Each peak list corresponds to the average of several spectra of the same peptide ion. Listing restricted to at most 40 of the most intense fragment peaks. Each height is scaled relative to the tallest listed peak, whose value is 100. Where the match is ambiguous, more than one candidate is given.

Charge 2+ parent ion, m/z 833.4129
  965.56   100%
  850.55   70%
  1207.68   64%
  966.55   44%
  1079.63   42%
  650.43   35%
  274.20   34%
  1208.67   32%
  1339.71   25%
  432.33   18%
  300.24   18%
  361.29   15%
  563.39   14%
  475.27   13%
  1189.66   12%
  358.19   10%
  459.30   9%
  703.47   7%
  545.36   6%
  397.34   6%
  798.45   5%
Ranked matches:
* LDVMELDLSSMASVR, very strong
Elemental formula: C69H120N18O25S2
Theoretical neutral mass: 1664.8113 Da
Explained intensity: 82%
Order not fixed by the main ion series: L1-M4, E5-L6, L8-S9, V14-R15
Assignments: 274.20 -> y2, 361.29 -> y3, 432.33 -> y4, 563.39 -> y5, 650.43 -> y6, 850.55 -> y8, 965.56 -> y9, 1207.68 -> y11, 459.30 -> b4, 545.36 -> y5-H2O, 1189.66 -> y11-H2O, 798.45 -> b7-H2O, 300.24 -> a3, 966.55 -> y9 13C, 1208.67 -> y11 13C

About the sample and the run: Sample from Zea mays. The method of fragmentation was HCD. Fragment m/z values are accurate only to about 0.5.